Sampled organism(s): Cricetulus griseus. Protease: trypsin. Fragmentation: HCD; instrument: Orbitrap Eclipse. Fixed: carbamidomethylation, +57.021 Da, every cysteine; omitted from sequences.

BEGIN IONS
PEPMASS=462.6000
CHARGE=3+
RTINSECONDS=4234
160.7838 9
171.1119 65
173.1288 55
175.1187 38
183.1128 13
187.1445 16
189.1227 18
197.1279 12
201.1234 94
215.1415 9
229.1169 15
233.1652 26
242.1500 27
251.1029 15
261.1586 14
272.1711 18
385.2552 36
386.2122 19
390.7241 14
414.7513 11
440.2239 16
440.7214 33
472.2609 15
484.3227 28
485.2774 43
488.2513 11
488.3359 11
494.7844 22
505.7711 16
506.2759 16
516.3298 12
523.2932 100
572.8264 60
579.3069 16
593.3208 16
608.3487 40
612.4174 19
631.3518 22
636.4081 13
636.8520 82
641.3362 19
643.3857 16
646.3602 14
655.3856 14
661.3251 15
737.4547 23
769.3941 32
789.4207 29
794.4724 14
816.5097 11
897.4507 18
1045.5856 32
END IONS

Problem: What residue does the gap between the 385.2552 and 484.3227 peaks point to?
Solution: The observed gap, 99.0675, agrees with the residue mass of valine (V), 99.0684.

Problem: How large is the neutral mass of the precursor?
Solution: The neutral mass is 1384.778 Da, from (m/z − 1.00728) × 3.

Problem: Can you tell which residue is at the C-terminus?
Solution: Arginine (R).

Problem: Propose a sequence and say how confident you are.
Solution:
1) LGAVGGN[Deamidated]GFKVPLR - 95%

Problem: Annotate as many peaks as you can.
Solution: 175.1187 = y1; 385.2552 = y3; 484.3227 = y4; 612.4174 = y5; 816.5097 = y7; 494.7844 = y9 2+; 1045.5856 = y10; 523.2932 = y10 2+; 572.8264 = y11 2+; 608.3487 = y12 2+; 636.8520 = y13 2+; 171.1119 = b2; 242.1500 = b3; 197.1279 = int VP

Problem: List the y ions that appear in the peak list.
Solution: y1, y3, y4, y5, y7, y9, y10, y11, y12 and y13.

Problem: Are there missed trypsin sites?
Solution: 1, on the C-terminal side of K10.